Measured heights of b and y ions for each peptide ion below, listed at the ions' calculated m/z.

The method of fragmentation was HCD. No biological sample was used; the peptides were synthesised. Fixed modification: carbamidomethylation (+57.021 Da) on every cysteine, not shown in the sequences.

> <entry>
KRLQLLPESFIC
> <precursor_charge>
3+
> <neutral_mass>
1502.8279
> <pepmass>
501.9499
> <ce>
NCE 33
179.05; 100.0 (y1+) | 263.68; 0.1 (b4++) | 285.20; 0.2 (b2+) | 292.13; 9.5 (y2+) | 320.22; 1.0 (b5++) | 376.76; 1.8 (b6++) | 398.29; 0.1 (b3+) | 425.29; 0.6 (b7++) | 439.20; 0.1 (y3+) | 489.81; 1.8 (b8++)
526.35; 0.5 (b4+) | 533.32; 5.0 (b9++) | 606.86; 5.4 (b10++) | 639.43; 1.4 (b5+) | 663.40; 0.8 (b11++) | 752.51; 5.7 (b6+) | 849.57; 0.1 (b7+) | 978.61; 0.3 (b8+) | 1065.64; 0.1 (b9+)

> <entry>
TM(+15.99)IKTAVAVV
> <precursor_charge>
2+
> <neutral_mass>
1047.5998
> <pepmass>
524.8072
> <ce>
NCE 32
118.09; 30.8 (y1+) | 217.15; 31.9 (y2+) | 249.09; 23.2 (b2+) | 288.19; 1.6 (y3+) | 331.68; 1.7 (b6++) | 362.17; 13.6 (b3+) | 381.21; 9.5 (b7++) | 416.73; 18.3 (b8++) | 466.27; 0.8 (b9++) | 490.27; 4.0 (b4+)
591.32; 4.8 (b5+) | 662.35; 16.1 (b6+) | 687.44; 1.4 (y7+) | 761.42; 30.2 (b7+) | 800.52; 2.7 (y8+) | 832.46; 100.0 (b8+) | 931.53; 9.0 (b9+)

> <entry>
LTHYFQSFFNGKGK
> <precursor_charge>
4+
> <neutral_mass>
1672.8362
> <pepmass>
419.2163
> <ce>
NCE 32
147.11; 17.7 (y1+) | 195.13; 6.7 (y4++) | 204.13; 38.8 (y2+) | 325.68; 9.3 (y6++) | 332.23; 9.8 (y3+) | 352.20; 46.1 (b3+) | 389.25; 63.1 (y4+) | 399.22; 10.0 (y7++) | 442.73; 7.5 (y8++) | 503.29; 88.1 (y5+)
515.26; 34.7 (b4+) | 650.36; 100.0 (y6+) | 662.33; 23.9 (b5+) | 797.43; 16.4 (y7+) | 884.46; 6.8 (y8+)

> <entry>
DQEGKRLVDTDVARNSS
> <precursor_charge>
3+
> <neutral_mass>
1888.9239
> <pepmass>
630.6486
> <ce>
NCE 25
106.05; 9.0 (y1+) | 193.08; 3.6 (y2+) | 244.09; 50.7 (b2+) | 357.68; 4.7 (b6++) | 373.14; 13.3 (b3+) | 414.22; 6.2 (b7++) | 463.76; 27.2 (b8++) | 521.27; 81.6 (b9++) | 534.26; 36.8 (y5+) | 571.79; 11.5 (b10++)
629.31; 61.3 (b11++) | 633.33; 35.4 (y6+) | 666.85; 18.8 (y12++) | 678.84; 11.0 (b12++) | 730.89; 8.1 (y13++) | 748.36; 22.5 (y7+) | 759.41; 66.0 (y14++) | 792.41; 4.7 (b14++) | 823.93; 100.0 (y15++) | 849.41; 46.0 (y8+)
964.43; 25.5 (y9+)

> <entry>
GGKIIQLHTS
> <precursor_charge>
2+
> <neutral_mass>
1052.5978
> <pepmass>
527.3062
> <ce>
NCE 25
115.05; 0.6 (b2+) | 207.10; 25.5 (y2+) | 243.15; 40.1 (b3+) | 299.19; 0.6 (b6++) | 344.16; 31.2 (y3+) | 356.23; 83.4 (b4+) | 424.26; 70.2 (b8++) | 457.24; 21.5 (y4+) | 469.31; 36.5 (b5+) | 470.28; 22.6 (y8++)
474.78; 100.0 (b9++) | 498.80; 7.0 (y9++) | 585.30; 43.1 (y5+) | 597.37; 17.5 (b6+) | 698.38; 89.3 (y6+) | 710.46; 28.5 (b7+) | 811.47; 54.0 (y7+) | 847.51; 24.2 (b8+) | 939.56; 0.7 (y8+)

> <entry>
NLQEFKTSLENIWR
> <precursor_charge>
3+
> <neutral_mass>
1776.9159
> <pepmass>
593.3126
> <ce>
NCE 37
175.12; 27.5 (y1+) | 228.13; 18.8 (b2+) | 356.19; 8.5 (b3+) | 361.20; 33.0 (y2+) | 474.28; 13.5 (y3+) | 485.24; 1.4 (b4+) | 573.82; 15.2 (y9++) | 588.33; 50.0 (y4+) | 647.35; 5.9 (y10++) | 711.87; 1.5 (y11++)
717.37; 46.4 (y5+) | 830.45; 26.0 (y6+) | 917.48; 69.6 (y7+) | 1018.53; 100.0 (y8+) | 1146.63; 20.7 (y9+) | 1293.69; 12.4 (y10+)

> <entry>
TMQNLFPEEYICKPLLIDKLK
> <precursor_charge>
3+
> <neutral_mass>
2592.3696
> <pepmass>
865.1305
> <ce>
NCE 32
147.11; 11.3 (y1+) | 233.10; 18.7 (b2+) | 260.20; 12.2 (y2+) | 361.15; 14.1 (b3+) | 388.29; 19.2 (y3+) | 475.20; 15.1 (b4+) | 503.32; 15.4 (y4+) | 588.28; 15.8 (b5+) | 616.40; 9.3 (y5+) | 729.49; 7.9 (y6+)
735.35; 5.4 (b6+) | 752.45; 6.9 (y12++) | 816.97; 12.5 (y13++) | 881.49; 4.1 (y14++) | 930.02; 100.0 (y15++) | 939.62; 54.1 (y8+) | 1003.56; 46.5 (y16++) | 1060.10; 8.0 (y17++) | 1067.72; 14.3 (y9+) | 1117.12; 7.7 (y18++)
1227.75; 28.7 (y10+) | 1340.83; 14.5 (y11+) | 1503.90; 11.6 (y12+) | 1761.98; 2.6 (y14+) | 1859.03; 13.7 (y15+)

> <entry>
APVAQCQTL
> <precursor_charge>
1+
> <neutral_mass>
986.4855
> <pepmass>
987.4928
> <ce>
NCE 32
169.10; 55.3 (b2+) | 268.17; 100.0 (b3+) | 339.20; 79.7 (b4+) | 467.26; 74.1 (b5+) | 521.24; 22.6 (y4+) | 627.29; 31.1 (b6+) | 755.35; 34.3 (b7+)